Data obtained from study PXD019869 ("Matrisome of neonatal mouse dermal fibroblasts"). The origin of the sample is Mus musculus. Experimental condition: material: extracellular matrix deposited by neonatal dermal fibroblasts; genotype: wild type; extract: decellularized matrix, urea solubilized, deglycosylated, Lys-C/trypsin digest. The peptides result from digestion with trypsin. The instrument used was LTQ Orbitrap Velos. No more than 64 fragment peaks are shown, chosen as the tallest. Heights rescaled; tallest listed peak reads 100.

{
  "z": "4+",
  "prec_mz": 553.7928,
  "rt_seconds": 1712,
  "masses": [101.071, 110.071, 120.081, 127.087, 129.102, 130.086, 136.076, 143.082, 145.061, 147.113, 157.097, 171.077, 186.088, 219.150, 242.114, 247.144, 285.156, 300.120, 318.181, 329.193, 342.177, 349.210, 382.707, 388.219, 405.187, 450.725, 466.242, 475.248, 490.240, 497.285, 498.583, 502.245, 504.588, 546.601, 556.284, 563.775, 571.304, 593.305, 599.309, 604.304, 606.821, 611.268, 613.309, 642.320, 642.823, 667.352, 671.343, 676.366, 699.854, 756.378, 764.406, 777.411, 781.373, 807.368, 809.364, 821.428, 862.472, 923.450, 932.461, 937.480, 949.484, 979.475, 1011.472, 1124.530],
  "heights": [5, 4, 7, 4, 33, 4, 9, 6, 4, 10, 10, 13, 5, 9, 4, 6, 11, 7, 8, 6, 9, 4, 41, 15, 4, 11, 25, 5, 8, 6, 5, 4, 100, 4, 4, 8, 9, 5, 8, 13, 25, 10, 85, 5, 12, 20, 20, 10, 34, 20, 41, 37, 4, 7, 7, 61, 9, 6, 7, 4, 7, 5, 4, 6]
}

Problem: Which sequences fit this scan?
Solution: VFAVHQGRESNPLTAQQTTK (firm, 99%)

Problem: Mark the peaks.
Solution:
- b11^2, 613.309
- y15-NH3^2, 821.428
- y7, 777.411
- y1-H2O, 129.102
- b11-H2O^2, 604.304
- y1, 147.113
- y6, 676.366
- a2, 219.150
- b9^3, 342.177
- y16^3, 599.309
- b3, 318.181
- F immonium, 120.081
- b2, 247.144
- Q immonium, 101.071
- y1-NH3, 130.086
- b10^2, 556.284
- H immonium, 110.071
- y3, 349.210

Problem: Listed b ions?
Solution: b2, b3, b9, b10 and b11.

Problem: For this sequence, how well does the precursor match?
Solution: The error is +1.1 ppm relative to the theoretical m/z of 553.7922.

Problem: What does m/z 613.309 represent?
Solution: What appears at m/z 613.309 is b11^2, namely the first 11 residues (VFAVHQGRESN), charge 2+.

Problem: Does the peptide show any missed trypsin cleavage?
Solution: The missed-cleavage count is 1, with no cut after R8.